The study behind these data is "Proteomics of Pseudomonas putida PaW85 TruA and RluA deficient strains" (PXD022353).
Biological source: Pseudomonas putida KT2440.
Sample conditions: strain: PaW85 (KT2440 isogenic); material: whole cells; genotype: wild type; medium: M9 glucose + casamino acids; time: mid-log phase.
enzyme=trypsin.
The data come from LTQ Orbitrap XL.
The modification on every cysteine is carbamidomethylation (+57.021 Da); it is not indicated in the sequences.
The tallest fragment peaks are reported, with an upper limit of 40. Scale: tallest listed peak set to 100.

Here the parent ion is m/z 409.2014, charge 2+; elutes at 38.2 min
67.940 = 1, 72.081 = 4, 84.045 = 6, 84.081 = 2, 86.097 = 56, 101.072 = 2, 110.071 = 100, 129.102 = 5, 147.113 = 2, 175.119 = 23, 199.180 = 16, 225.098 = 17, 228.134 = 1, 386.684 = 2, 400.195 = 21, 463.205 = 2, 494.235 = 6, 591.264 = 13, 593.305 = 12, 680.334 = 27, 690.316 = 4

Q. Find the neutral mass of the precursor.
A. (m/z − 1.00728) × 2 = 816.388 Da.

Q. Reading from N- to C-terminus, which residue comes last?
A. Arginine, written R.

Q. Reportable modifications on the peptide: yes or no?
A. No.

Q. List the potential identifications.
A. HSVGFDR
Certainty: almost certain, 98%
Close rivals: none in contention

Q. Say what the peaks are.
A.
- y1, 175.119
- y4, 494.235
- y5, 593.305
- y6, 680.334
- b2, 225.098
- parent-H2O 2+, 400.195
- imm V, 72.081
- imm H, 110.071

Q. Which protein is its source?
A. Small heat shock protein IbpA (ibpA, Q88LF1), residues 15 to 21.